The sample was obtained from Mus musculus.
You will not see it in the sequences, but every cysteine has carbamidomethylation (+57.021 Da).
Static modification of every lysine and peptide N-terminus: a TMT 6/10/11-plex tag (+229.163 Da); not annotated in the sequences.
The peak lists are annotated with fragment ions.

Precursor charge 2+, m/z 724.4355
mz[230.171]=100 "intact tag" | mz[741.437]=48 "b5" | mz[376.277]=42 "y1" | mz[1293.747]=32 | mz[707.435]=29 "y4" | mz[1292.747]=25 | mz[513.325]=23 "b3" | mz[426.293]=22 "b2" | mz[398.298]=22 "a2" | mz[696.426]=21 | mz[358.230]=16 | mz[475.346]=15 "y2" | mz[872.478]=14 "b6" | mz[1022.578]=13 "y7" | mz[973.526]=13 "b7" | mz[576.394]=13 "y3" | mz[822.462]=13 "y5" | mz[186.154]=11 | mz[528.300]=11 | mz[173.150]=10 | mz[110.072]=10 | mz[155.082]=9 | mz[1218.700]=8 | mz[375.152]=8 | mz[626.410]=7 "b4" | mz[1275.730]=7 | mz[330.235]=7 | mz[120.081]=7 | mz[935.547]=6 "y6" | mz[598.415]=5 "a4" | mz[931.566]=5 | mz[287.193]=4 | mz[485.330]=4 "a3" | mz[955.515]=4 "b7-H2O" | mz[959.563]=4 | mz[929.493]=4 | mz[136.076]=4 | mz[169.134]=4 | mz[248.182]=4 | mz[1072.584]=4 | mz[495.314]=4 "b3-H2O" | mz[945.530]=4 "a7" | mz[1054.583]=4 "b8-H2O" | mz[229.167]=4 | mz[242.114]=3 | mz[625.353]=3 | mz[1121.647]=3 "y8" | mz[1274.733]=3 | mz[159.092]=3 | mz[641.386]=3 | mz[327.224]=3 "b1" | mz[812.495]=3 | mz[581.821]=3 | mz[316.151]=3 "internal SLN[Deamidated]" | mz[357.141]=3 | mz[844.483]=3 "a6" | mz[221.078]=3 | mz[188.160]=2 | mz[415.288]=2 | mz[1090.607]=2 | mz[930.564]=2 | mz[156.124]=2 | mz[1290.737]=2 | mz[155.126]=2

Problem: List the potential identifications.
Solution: PVSLN[Deamidated]MTVK 99%

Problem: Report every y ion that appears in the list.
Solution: y1, y2, y3, y4, y5, y6, y7 and y8.

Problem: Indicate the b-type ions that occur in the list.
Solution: b1, b2, b3, b4, b5, b6 and b7.

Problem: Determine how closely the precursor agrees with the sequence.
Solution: Taking 724.4334 as the calculated m/z, the error equals +2.9 ppm.

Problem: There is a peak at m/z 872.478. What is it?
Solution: Ion: b6. m/z: 872.478. Corresponds to the first 6 residues (PVSLNM), charge 1+.